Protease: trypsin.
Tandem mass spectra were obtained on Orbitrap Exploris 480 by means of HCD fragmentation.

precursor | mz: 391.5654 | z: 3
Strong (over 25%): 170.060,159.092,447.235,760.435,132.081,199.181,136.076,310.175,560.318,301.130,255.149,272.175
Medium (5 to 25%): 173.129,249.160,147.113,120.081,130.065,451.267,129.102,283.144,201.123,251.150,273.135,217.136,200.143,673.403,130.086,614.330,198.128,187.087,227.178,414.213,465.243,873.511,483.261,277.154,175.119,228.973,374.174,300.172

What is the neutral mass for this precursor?
In daltons, 1171.674, from (m/z − 1.00728) × 3.

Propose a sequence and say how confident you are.
WLLSIIHYK
Posterior probability: 0.99

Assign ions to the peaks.
W immonium (159.092), y3 (447.235), y6 (760.435), Y immonium (136.076), y2 (310.175), y4 (560.318), int HY (301.130), a2 (272.175), int LS-CO (173.129), y1 (147.113), int SIIH (451.267), y1-H2O (129.102), int LS (201.123), int IH (251.150), int HY-CO (273.135), y5 (673.403), y1-NH3 (130.086), int IHY (414.213), y7 (873.511), b2 (300.172)

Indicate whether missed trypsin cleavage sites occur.
No missed cleavages.

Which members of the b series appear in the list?
b2.